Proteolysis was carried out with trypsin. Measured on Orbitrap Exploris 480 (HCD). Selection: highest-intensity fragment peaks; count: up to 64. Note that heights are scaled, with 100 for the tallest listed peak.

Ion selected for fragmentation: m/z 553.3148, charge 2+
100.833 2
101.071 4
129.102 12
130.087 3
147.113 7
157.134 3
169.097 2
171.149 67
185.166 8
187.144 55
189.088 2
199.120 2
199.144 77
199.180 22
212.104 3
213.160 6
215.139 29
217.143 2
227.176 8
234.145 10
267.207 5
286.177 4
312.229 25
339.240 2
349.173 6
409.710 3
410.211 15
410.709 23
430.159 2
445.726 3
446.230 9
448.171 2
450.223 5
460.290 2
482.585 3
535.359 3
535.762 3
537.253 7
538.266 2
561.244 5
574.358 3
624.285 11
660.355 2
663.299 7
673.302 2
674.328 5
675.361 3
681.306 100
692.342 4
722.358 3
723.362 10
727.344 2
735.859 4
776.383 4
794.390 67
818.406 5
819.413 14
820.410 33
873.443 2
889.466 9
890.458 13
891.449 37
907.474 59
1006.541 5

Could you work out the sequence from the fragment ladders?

Converting the precursor at m/z 553.3148 (2+) to neutral mass gives 1104.615 Da.

Reading from the C-terminal end, the y series starts at water plus a proton (19.018):
y1 147.113: +128.095 = K
y2 234.145: +87.032 = S
y3 349.173: +115.028 = D
y4 450.223: +101.050 = T
y5 537.253: +87.030 = S
y6 624.285: +87.032 = S
y7 681.306: +57.021 = G
y8 794.390: +113.084 = L/I
y9 907.474: +113.084 = L/I
y10 1006.541: +99.067 = V
The last y ion falls 99.08 short of MH+, which corresponds to V

b ladder, starting at 1.007 for a proton, read from the N-terminus:
b2 199.144: +198.137 = tentatively V + V
b3 312.229: +113.085 = L/I

The peptide that matches is VVIIGSSTDSK, with a calculated mass of 1104.603 Da. Caveat: nothing in these steps tells L from I.

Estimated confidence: 90%
Fragment annotation:
| m/z | ion |
|---|---|
| 129.102 | y1-H2O+ |
| 130.087 | y1-NH3+ |
| 147.113 | y1+ |
| 171.149 | a2+ |
| 185.166 | int VI-CO |
| 189.088 | int ST |
| 199.144 | b2+ |
| 199.180 | int II-CO |
| 213.160 | int VI |
| 227.176 | int II |
| 234.145 | y2+ |
| 312.229 | b3+ |
| 349.173 | y3+ |
| 445.726 | y9-NH3++ |
| 450.223 | y4+ |
| 537.253 | y5+ |
| 624.285 | y6+ |
| 663.299 | y7-H2O+ |
| 681.306 | y7+ |
| 776.383 | y8-H2O+ |
| 794.390 | y8+ |
| 889.466 | y9-H2O+ |
| 907.474 | y9+ |
| 1006.541 | y10+ |